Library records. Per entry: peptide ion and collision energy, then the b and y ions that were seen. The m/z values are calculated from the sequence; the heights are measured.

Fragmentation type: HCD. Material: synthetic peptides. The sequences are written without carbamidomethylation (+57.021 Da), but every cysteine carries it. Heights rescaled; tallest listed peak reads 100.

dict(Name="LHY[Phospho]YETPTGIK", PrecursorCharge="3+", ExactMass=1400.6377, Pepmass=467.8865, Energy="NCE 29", MZ=np.array([147.113,251.150,258.163,260.197,308.687,317.218,393.647,418.266,444.170,494.180,515.319,616.366,657.243,786.286,887.333]), I=np.array([21,25,49,4,4,18,8,31,9,41,100,13,34,45,6]), annotation=["y1+","b2+","y5++","y2+","y6++","y3+","b5++","y4+","b6++","b3+","y5+","y6+","b4+","b5+","b6+"])

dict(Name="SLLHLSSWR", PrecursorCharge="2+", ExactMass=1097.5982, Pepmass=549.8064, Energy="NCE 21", MZ=np.array([175.119,201.123,314.207,361.198,393.206,448.230,449.748,451.266,506.290,535.262,564.350,648.346,651.382,738.414,785.405,898.489,924.494]), I=np.array([7,28,10,4,92,10,100,33,6,45,35,49,8,3,46,17,3]), annotation=["y1+","b2+","b3+","y2+","y6++","y3+","y7++","b4+","y8++","y4+","b5+","y5+","b6+","b7+","y6+","y7+","b8+"])

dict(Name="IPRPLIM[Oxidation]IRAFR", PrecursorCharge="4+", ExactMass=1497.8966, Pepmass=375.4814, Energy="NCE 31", MZ=np.array([175.119,211.144,322.187,331.708,393.224,430.261,462.611,464.298,566.837,577.382]), I=np.array([22,3,1,3,3,4,100,7,15,6]), annotation=["y1+","b2+","y2+","y5++","y3+","y10+++","y11+++","b4+","y9++","b5+"])

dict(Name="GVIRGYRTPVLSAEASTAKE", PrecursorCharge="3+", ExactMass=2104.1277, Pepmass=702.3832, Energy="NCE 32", MZ=np.array([148.060,157.097,276.155,347.193,401.738,426.282,448.240,452.262,535.272,550.322,606.309,606.864,650.380,685.899,735.352,750.420,785.939,802.468,829.455,840.434,879.979,915.497,979.545,1006.505]), I=np.array([8,1,59,12,5,4,4,2,3,3,3,8,8,20,1,64,28,1,35,3,81,100,5,2]), annotation=["y1+","b2+","y2+","y3+","b7++","b4+","y4+","b8++","y5+","b10++","y6+","b11++","b12++","b13++","y7+","b14++","b15++","b7+","b16++","y16++","b17++","b18++","b19++","y10+"])

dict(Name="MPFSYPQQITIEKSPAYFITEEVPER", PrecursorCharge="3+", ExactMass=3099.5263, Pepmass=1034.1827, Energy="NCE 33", MZ=np.array([175.119,229.101,304.162,376.169,401.214,463.201,500.283,626.264,629.325,758.368,769.380,782.397,851.376,859.416,954.491,972.500,979.434,1092.518,1119.568,1121.566,1238.142,1282.631,1306.650,1353.668,1363.190,1436.724,1450.721,1537.753,1665.848,1794.891,1907.975]), I=np.array([30,14,5,57,52,30,44,17,28,23,2,2,6,72,3,47,7,7,57,7,21,36,4,15,3,3,100,61,19,16,4]), annotation=["y1+","b2+","y2+","b3+","y3+","b4+","y4+","b5+","y5+","y6+","y13++","b13++","b7+","y7+","y16++","y8+","b8+","b9+","y9+","b19++","y21++","y10+","b11+","y11+","y23++","y24++","y12+","y13+","y14+","y15+","y16+"])

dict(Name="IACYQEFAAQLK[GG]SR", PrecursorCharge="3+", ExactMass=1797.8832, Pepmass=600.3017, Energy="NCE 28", MZ=np.array([175.119,185.128,252.648,262.151,309.190,345.159,373.219,408.738,444.257,504.289,508.222,517.791,582.312,617.373,636.281,646.341,727.873,745.432,765.324,807.888,816.469,843.407,887.506,912.392,983.429,1034.574,1054.466,1163.617,1182.525,1291.675,1454.739]), I=np.array([8,37,2,38,8,27,6,18,6,91,4,5,6,100,9,9,22,79,44,31,76,27,52,17,14,26,6,18,4,8,1]), annotation=["y1+","b2+","y3++","y2+","y4++","b3+","y5++","y6++","y7++","y3+","b4+","y8++","y9++","y4+","b5+","y10++","y11++","y5+","b6+","y12++","y6+","y13++","y7+","b7+","b8+","y8+","b9+","y9+","b10+","y10+","y11+"])

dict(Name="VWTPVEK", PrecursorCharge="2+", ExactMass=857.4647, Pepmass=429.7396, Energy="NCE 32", MZ=np.array([147.113,236.642,276.155,286.155,375.224,387.203,472.277,484.255,573.324,759.404]), I=np.array([11,4,39,30,14,2,100,2,82,20]), annotation=["y1+","y4++","y2+","b2+","y3+","b3+","y4+","b4+","y5+","y6+"])

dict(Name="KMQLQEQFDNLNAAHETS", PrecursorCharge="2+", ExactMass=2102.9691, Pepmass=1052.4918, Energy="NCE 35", MZ=np.array([260.143,388.201,473.199,501.285,544.236,615.273,629.344,631.795,688.337,729.316,758.387,886.445,949.447,956.443,1033.514,1148.541,1262.583]), I=np.array([21,46,100,30,27,21,22,9,13,29,27,21,12,17,13,23,13]), annotation=["b2+","b3+","y4+","b4+","y5+","y6+","b5+","b10++","b11++","y7+","b6+","b7+","b16++","y9+","b8+","b9+","b10+"])

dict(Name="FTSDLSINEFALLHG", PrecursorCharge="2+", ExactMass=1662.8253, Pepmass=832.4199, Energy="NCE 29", MZ=np.array([213.098,249.123,326.182,336.155,439.266,451.182,507.274,510.303,564.266,607.332,651.298,657.372,708.362,758.886,764.383,786.414,878.425,900.457,1007.468,1013.541,1100.573,1213.658,1225.573,1328.684,1415.717,1516.764]), I=np.array([64,54,28,5,25,49,1,25,17,2,9,26,2,1,2,17,2,71,3,43,100,20,2,14,37,4]), annotation=["y2+","b2+","y3+","b3+","y4+","b4+","y9++","y5+","b5+","y11++","b6+","y6+","y13++","y14++","b7+","y7+","b8+","y8+","b9+","y9+","y10+","y11+","b11+","y12+","y13+","y14+"])

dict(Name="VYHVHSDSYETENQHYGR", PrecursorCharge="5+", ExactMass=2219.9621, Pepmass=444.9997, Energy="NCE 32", MZ=np.array([175.119,232.140,263.139,266.635,387.686,395.204,400.198,419.696,452.207,463.212,499.266,502.731,532.263,636.325,660.321,774.364,838.384,925.416]), I=np.array([28,51,8,21,33,100,35,41,22,48,7,38,83,8,25,31,7,17]), annotation=["y1+","y2+","b2+","y4++","y6++","y3+","b3+","b7++","y7++","b8++","b4+","y8++","y4+","b5+","y5+","y6+","b7+","b8+"])

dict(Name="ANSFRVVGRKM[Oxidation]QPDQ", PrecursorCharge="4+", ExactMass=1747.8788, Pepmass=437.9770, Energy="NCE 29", MZ=np.array([147.076,186.087,262.103,273.119,359.156,443.907,464.251,488.237,492.930,496.602,521.940,534.944,537.772,559.955,587.306,695.872,782.407]), I=np.array([60,19,5,1,16,4,2,9,12,2,100,13,6,99,6,3,2]), annotation=["y1+","b2+","y2+","b3+","y3+","y11+++","b12+++","y8++","y12+++","b13+++","y13+++","b14+++","y9++","y14+++","y10++","b12++","y13++"])